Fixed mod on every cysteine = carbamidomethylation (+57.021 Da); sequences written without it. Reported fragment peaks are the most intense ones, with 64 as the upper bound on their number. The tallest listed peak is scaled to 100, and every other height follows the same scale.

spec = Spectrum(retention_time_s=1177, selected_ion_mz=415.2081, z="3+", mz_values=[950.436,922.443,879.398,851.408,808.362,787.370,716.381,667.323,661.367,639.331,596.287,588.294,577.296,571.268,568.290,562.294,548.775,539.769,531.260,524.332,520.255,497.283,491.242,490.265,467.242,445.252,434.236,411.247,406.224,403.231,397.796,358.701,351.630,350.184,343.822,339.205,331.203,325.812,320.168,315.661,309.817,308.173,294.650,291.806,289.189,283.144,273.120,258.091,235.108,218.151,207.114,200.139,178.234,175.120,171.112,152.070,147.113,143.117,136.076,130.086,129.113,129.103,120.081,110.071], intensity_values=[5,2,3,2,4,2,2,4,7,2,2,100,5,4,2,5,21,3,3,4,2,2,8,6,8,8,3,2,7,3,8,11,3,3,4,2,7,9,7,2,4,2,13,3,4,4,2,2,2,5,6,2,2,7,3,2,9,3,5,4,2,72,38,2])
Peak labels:
immonium F 120.081
y1-H2O 129.103
immonium R 129.113
y1-NH3 130.086
immonium Y 136.076
y1 147.113
y2-H2O 200.139
y2 218.151
int. SNA 273.120
a2 283.144
y3 289.189
y4 403.231
b3 467.242
y5 490.265
int. YREA 520.255
y10-H2O++ 539.769
y10++ 548.775
a4 568.290
y6 577.296
b4 596.287
a5 639.331
b5 667.323
Candidate: FYREASSNAAK, secure, 99%
Modifications: none
Measured neutral mass: 1242.602 Da

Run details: Proteolysis was carried out with trypsin. Spectra were recorded on Orbitrap Fusion Lumos using HCD fragmentation.